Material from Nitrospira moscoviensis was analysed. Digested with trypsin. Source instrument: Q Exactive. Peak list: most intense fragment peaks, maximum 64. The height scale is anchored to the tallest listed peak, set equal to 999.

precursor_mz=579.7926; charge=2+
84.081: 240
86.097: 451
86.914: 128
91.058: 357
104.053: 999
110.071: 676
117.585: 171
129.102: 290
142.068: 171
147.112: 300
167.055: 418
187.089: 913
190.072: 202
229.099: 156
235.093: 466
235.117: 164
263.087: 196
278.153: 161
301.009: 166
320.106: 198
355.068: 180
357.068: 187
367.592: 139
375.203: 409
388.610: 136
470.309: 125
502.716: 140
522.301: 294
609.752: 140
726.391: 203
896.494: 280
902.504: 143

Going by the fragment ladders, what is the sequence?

At charge 2+, a precursor m/z of 579.7926 gives a neutral mass of 1157.571 Da.

Beginning at water plus a proton (19.018), read the y ions from the C-terminus:
y1 147.112: +128.094 = K
y2 278.153: +131.041 = M
y3 375.203: +97.050 = P
y(n) 726.391: +351.188 = residues not identified by this step
y(n) 896.494: +170.103 = tentatively A + V, or G + L/I, order unknown
Taking the last y ion from MH+ leaves 262.08 = tentatively D + F, or M + M, order unknown

The b series goes from the N-terminus, and its starting value is a proton (1.007):
b2 263.087: +262.080 = tentatively D + F, or D + M(+15.99), or M + M, order unknown
b3 320.106: +57.019 = G

From b 320.106, y 726.391 and the neutral mass: 113.09 = L/I

Combined: <262.080>GL<351.188>PMK. These steps give only the mass of each gap. Any L could be I.

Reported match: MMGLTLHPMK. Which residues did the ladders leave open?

262.080 = MM (calculated 262.081)
351.188 = TLH (calculated 351.191)
Total: 1157.576 Da calculated, 1157.571 Da from the precursor.

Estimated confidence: 99%
Peak labels: 147.11: y(1); 278.15: y(2); 375.20: y(3); 726.39: y(6); 896.49: y(8); 263.09: b(2); 320.11: b(3); 129.10: y(1)-H2O; 235.09: a(2); 229.10: int PM; 235.12: int HP; 84.08: immonium K-NH3; 86.10: immonium L/I; 104.05: immonium M; 110.07: immonium H